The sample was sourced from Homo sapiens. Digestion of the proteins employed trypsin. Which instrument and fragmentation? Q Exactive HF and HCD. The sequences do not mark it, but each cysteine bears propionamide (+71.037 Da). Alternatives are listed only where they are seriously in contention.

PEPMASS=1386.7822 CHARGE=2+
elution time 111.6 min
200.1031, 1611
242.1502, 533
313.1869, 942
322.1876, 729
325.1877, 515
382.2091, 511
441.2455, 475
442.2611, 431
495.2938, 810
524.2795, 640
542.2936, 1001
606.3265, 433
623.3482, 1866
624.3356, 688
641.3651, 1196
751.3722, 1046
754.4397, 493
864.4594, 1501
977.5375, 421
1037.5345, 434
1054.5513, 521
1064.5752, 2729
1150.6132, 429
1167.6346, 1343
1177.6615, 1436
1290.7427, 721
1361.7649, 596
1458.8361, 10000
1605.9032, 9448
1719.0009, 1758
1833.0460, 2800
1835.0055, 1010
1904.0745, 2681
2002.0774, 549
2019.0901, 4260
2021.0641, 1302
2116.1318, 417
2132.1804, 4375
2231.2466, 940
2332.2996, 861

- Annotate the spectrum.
  200.1031: b2, 242.1502: int(QI), 313.1869: b3, 322.1876: y2, 441.2455: b4, 524.2795: b5-H2O, 542.2936: b5, 623.3482: b6-H2O, 624.3356: b6-NH3, 641.3651: b6, 751.3722: y6, 754.4397: b7, 864.4594: y7, 977.5375: y8, 1037.5345: b10-NH3, 1054.5513: b10, 1064.5752: y9, 1150.6132: b11-NH3, 1167.6346: b11, 1177.6615: y10, 1290.7427: y11, 1361.7649: y12, 1458.8361: y13, 1605.9032: y14, 1719.0009: y15, 1833.0460: y16, 1904.0745: y17, 2002.0774: y18-NH3, 2019.0901: y18, 2132.1804: y19, 2231.2466: y20, 2332.2996: y21

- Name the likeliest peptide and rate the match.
  AQIQTVIDANIFPALISILQTAEFR, high, 90%

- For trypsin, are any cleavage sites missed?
  Zero missed sites.

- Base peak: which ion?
  Ion y13 is the peak at m/z 1458.8361: the last 13 residues (PALISILQTAEFR), charge 1+.

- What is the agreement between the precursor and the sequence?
  +10.0 ppm, based on a calculated m/z of 1386.7684.